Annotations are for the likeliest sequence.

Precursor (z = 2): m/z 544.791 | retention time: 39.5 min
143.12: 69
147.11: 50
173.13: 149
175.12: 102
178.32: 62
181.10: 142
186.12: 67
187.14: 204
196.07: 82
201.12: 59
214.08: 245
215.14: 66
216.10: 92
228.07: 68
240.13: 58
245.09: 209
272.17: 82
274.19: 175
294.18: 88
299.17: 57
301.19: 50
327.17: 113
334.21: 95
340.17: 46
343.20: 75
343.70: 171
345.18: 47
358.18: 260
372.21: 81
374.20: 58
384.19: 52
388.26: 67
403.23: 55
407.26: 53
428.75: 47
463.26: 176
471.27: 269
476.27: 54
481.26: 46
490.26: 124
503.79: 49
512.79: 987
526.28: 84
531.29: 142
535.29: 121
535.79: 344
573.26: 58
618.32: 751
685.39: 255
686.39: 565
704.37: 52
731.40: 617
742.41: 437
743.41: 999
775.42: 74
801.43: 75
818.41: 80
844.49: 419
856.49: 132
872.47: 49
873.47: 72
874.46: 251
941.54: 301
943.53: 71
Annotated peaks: y1 (175.12) | y2 (274.19) | y3 (403.23) | y4 (531.29) | y5 (618.32) | y6 (731.40) | y7 (844.49) | y8 (941.54) | b2 (245.09) | b3 (358.18) | b2-CH4SO (181.10) | b3-CH4SO (294.18) | b3-H2O (340.17) | b4-CH4SO (407.26) | p-CH4SO++ (512.79) | p-H2O++ (535.79)
Peptide: M[Oxidation]PLLSQEVR
ID confidence: 99%
Elemental formula: C46H81N13O15S
Matched intensity: 42%
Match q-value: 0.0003
Order not fixed by the main ion series: none
Likely co-fragmented peptide: GSSLGPAELGAK (2+), giving y1 (147.11) | b4 (345.18) | y4 (388.26) | y7 (685.39) | y8 (742.41)

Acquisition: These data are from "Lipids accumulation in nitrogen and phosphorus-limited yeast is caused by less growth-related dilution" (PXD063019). Organisms in this study: Yarrowia lipolytica and Rhodotorula toruloides. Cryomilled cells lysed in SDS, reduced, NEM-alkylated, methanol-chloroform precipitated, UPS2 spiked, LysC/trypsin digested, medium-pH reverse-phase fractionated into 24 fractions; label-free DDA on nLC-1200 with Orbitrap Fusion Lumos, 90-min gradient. Recorded for this sample: strain: IFO0880; material: cells; method: label-free data-dependent acquisition, Orbitrap Fusion Lumos. Digestion: trypsin. Fragmentation | HCD.